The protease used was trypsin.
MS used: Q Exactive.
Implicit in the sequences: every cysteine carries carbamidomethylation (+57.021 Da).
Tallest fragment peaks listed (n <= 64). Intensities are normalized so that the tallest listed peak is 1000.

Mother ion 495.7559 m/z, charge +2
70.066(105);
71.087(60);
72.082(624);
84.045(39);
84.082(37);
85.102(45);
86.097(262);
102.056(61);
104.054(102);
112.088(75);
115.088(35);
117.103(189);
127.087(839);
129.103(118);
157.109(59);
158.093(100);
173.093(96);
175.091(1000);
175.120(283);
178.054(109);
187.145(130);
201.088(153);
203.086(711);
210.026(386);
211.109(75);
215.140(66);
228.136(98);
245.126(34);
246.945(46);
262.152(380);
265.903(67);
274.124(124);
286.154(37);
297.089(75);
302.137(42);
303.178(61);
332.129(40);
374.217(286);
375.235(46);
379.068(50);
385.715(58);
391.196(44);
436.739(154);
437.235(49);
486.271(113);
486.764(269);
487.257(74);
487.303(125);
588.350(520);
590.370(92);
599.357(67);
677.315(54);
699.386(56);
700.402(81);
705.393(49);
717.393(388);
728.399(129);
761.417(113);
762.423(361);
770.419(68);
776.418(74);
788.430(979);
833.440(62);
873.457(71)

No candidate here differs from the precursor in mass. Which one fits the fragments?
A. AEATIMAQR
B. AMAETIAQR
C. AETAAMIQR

Result: B, AMAETIAQR.

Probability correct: 0.99
What each peak is:
84.045,immonium E-H2O
86.097,immonium L/I
102.056,immonium E
104.054,immonium M
112.088,immonium R-NH3
157.109,y1-H2O+
158.093,y1-NH3+
173.093,int(AE-CO)
175.091,a2+
175.120,y1+
187.145,int(TI-CO)
201.088,int(AE)
203.086,b2+
215.140,int(TI)
274.124,b3+
286.154,y2-NH3+
302.137,int(AET)
303.178,y2+
332.129,int(MAE)
374.217,y3+
385.715,y7-H2O++
487.303,y4+
588.350,y5+
699.386,y6-H2O+
717.393,y6+
770.419,y7-H2O+
788.430,y7+